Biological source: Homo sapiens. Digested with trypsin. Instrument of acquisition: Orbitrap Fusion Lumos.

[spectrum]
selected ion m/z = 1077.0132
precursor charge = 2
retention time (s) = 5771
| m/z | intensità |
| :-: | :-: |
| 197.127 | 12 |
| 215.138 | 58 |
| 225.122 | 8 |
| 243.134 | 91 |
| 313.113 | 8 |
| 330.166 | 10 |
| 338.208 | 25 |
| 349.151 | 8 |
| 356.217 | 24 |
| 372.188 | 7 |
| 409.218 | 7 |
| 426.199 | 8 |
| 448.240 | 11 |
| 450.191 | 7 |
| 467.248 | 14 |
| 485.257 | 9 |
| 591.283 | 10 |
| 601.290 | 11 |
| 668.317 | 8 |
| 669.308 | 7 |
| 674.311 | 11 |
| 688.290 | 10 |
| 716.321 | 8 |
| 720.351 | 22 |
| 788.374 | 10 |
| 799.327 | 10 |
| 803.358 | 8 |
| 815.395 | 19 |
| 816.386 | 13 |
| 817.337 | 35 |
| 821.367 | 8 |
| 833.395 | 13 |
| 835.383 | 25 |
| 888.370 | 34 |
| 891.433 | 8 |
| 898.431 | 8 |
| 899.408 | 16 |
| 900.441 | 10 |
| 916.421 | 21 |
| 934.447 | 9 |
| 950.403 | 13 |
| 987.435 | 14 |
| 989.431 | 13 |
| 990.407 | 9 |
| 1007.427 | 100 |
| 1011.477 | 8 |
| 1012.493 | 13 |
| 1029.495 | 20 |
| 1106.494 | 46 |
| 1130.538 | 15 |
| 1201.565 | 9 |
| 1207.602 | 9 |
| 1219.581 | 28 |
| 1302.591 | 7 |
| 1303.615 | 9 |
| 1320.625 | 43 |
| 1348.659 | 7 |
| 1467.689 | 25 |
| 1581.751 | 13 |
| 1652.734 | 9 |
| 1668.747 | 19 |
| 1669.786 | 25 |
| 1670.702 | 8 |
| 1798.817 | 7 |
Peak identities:
y10 1007.427
b2 243.134
a2 215.138
y11 1106.494
y13 1320.625
y12 1219.581
b3-H2O 338.208
y14 1467.689
y8 835.383
b3 356.217
y7 720.351
y16 1668.747
b7-H2O 815.395
y17^2+ 899.408
b4-H2O 467.248
b7 833.395
b7-NH3 816.386
y9 950.403
y19^2+ 1012.493
y15 1581.751
y4 448.240
y12-H2O^2+ 601.290
int. LES 330.166
y12-H2O 1201.565
b4 485.257
y13-NH3 1303.615
y10-NH3 990.407
b8 934.447
b2-H2O 225.122
b6-H2O 668.317
int. SNF 349.151
int. NKE 372.188
b6-NH3 669.308
Ranked matches:
  ELLESNFTLVGDDGTNKEAT | almost certain
Modifications: none | Theoretical neutral mass: 2152.0172 Da | Error: -2.5 ppm | Backbone bonds with an ion: 14 of 19 | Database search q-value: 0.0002 | Order taken from the database: G14-N16, K17-T20